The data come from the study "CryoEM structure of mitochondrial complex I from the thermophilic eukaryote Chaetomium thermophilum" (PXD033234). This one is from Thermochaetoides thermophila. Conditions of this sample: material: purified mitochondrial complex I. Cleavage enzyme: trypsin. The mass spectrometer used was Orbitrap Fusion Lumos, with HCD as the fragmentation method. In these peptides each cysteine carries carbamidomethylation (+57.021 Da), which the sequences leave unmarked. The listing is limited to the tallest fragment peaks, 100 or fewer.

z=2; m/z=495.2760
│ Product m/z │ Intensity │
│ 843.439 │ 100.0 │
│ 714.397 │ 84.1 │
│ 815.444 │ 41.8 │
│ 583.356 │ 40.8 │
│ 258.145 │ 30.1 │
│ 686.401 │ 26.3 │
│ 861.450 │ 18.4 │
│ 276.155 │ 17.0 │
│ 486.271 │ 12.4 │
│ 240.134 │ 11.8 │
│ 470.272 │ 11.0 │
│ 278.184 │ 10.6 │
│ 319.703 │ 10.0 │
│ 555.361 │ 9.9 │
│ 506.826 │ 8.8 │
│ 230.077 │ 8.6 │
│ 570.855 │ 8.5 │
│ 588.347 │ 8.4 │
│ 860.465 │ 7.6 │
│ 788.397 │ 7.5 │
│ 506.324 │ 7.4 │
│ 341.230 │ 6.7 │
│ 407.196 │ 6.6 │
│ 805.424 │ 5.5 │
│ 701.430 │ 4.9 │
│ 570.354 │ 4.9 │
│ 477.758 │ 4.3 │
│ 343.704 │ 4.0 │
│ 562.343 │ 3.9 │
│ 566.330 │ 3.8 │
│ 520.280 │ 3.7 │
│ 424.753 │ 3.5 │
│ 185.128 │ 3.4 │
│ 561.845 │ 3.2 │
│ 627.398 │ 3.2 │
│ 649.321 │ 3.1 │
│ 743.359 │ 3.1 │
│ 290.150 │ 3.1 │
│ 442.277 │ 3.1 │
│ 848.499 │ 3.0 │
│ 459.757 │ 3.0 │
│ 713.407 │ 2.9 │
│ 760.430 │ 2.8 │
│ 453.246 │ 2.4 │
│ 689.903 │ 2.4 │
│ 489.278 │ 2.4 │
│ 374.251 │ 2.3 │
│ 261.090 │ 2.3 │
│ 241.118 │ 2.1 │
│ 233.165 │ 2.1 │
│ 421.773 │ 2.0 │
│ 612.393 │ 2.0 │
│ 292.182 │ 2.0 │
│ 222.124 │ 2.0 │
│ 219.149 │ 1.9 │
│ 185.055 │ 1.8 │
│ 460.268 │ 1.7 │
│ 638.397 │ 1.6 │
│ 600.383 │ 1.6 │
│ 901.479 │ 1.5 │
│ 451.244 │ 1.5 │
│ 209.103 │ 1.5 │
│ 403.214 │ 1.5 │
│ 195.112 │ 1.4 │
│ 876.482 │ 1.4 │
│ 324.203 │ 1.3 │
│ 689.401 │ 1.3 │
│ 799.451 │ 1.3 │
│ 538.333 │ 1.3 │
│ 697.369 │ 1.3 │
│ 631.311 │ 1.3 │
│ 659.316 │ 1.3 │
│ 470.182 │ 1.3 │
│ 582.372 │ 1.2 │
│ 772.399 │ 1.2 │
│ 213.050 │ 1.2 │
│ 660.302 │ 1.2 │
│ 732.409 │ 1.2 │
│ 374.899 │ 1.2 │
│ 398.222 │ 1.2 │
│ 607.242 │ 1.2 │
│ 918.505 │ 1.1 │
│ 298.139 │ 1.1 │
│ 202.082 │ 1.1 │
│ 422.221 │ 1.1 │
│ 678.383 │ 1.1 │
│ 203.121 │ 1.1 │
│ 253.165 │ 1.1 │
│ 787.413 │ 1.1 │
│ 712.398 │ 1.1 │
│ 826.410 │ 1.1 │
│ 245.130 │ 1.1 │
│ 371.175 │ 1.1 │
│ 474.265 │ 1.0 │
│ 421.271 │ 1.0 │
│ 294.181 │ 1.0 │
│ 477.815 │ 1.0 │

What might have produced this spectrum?
- ALRELMEK [secure, 99%]

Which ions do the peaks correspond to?
185.128 → b2
245.130 → int LM
258.145 → y2-H2O
261.090 → int ME
276.155 → y2
292.182 → b5^2
324.203 → b3-NH3
341.230 → b3
403.214 → y6^2
407.196 → y3
422.221 → b7^2
442.277 → a4
451.244 → y7-NH3^2
453.246 → b4-NH3
459.757 → y7^2
470.272 → b4
486.271 → precursor-H2O^2
520.280 → y4
555.361 → a5
566.330 → b5-NH3
583.356 → b5
631.311 → y5-H2O
649.321 → y5
686.401 → a6
697.369 → b6-NH3
714.397 → b6
787.413 → y6-H2O
788.397 → y6-NH3
805.424 → y6
815.444 → a7
826.410 → b7-NH3
843.439 → b7
901.479 → y7-NH3
918.505 → y7
Likely also present: AAFIVDKAR, 2+, precursor 495.79. Ions: b3 290.150, y3 374.251, y4 489.278, y5 588.347, y6 701.430, y7 848.499